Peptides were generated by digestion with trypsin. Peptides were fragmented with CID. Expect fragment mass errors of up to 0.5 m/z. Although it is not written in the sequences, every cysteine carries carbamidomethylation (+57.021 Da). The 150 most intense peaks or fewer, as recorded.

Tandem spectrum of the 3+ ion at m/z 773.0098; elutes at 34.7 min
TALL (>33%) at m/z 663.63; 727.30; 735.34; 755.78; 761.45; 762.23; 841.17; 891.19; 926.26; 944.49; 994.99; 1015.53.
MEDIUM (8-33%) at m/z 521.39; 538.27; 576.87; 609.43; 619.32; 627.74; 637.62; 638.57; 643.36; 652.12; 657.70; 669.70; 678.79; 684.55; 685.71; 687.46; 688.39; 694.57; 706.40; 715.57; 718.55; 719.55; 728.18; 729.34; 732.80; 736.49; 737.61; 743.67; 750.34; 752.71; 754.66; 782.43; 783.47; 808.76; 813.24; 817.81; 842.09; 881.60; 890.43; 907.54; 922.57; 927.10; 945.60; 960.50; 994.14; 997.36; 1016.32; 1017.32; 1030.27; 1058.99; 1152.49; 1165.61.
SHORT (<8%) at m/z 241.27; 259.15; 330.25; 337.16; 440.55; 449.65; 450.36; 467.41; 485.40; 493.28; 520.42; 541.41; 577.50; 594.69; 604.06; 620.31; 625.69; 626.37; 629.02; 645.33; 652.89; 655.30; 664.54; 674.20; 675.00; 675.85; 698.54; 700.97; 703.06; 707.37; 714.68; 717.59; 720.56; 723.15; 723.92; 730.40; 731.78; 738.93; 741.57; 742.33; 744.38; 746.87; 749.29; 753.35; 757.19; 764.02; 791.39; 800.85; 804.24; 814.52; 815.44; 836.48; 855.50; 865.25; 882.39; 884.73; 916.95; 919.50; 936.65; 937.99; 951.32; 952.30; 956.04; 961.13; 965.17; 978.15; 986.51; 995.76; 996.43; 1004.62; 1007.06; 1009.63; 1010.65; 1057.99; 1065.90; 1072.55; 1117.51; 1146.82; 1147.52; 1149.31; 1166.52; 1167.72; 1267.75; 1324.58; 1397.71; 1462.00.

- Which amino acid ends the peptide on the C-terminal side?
  Arginine, symbol R.

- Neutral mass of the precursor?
  2316.008 Da. Working: subtract the proton mass 1.00728 from the m/z, then multiply by 3.

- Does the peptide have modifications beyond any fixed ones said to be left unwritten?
  None to report.

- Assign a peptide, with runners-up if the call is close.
  NSGAHAVVEGAGDHAMEYMTGGR (confidence 0.99)

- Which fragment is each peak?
  b3 259.15; b4 330.25; b5 467.41; y5 521.39; b6 538.27; y10++ 576.87; a7 609.43; b7-H2O 619.32; b14++ 652.12; y6 684.55; y6 isotope 685.71; b15++ or y20+++ 687.46; y13++ 698.54; y21+++ 706.40; y14++ 727.30; y22+++ 735.34; y7 813.24; b17++ 817.81; y16++ 841.17; y17-H2O++ 881.60; b10 922.57; y18++ 926.26; y8 944.49; y8 isotope 945.60; y9 1015.53; y20++ 1030.27; y10 1152.49; b13 1165.61; b13 isotope 1166.52; y11 1267.75; y12 1324.58

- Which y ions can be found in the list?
  y5, y6, y7, y8, y9, y10, y11, y12, y13, y14, y16, y18, y20, y21 and y22.

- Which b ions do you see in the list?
  b3, b4, b5, b6, b10, b13, b14 and b17.

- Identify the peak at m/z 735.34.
  m/z 735.34 corresponds to y22+++, i.e. the last 22 residues (SGAHAVVEGAGDHAMEYMTGGR), charge 3+.